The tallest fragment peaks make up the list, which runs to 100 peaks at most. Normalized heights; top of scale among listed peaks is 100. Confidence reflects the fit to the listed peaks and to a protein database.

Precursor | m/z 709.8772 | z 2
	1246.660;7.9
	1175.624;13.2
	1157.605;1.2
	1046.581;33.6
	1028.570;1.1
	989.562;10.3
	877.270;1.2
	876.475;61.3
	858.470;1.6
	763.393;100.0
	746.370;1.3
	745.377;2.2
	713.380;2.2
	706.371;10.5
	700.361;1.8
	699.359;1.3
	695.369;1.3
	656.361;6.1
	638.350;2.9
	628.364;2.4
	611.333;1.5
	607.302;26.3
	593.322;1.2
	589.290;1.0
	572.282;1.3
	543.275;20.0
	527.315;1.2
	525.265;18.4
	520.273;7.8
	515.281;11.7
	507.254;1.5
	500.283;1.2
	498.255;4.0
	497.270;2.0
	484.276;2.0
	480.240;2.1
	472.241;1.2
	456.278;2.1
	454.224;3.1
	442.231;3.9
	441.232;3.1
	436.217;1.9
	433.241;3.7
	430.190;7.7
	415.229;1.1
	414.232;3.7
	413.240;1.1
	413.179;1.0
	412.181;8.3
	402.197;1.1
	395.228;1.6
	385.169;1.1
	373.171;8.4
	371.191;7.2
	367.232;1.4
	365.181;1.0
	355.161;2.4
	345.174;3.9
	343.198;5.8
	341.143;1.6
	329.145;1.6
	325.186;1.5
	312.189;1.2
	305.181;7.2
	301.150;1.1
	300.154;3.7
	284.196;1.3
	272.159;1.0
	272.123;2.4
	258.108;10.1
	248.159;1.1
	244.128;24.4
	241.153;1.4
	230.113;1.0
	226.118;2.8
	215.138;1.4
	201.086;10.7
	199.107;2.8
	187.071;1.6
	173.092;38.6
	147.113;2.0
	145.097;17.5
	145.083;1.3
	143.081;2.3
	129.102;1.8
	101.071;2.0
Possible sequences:
1) TAAEGLIGVSSQGTK: 99%
PTMs: none; Intensity explained: 89%; Bonds covered: 13 of 14; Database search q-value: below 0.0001; Precursor neutral mass: 1417.740 Da
Assigned peaks:
763.393 y8
876.475 y9
173.092 b2
1046.581 y11
607.302 y6
244.128 b3
543.275 b6
525.265 b6-H2O
145.097 a2
1175.624 y12
515.281 y11-NH3++
201.086 internal AE
706.371 y7
989.562 y10
258.108 internal AEG
373.171 b4
412.181 b5-H2O
1246.660 y13
520.273 y5
430.190 b5
371.191 internal AEGL
305.181 y3
656.361 b7
345.174 y7-NH3++
433.241 y4
300.154 internal EGL
638.350 b7-H2O
226.118 b3-H2O
628.364 a7
355.161 b4-H2O
272.123 internal AAE
143.081 internal AA
713.380 b8
745.377 y8-H2O
101.071 imm. Q
147.113 y1
129.102 y1-H2O
329.145 internal AAEG
858.470 y9-H2O
187.071 internal EG
746.370 y8-NH3
284.196 internal GLI
695.369 b8-H2O
1157.605 y12-H2O
1028.570 y11-H2O
402.197 a5
415.229 y4-H2O
248.159 y2
413.240 internal EGLI
589.290 y6-H2O

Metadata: A ground-truth metaproteomics dataset built to benchmark statistical methods for differential protein abundance. Six microbes were grown in biological quadruplicate under one or two conditions (temperature, light, medium, or closely related strains) and their peptides were mixed at defined ratios into three background matrices (mouse feces, sterile corn root, gnotobiotic mouse feces), giving 13 mixes of different complexity in quadruplicate; pure cultures were also measured. The digest was prepared with trypsin. Fragmentation was carried out by HCD, with Orbitrap Exploris 480 as the instrument.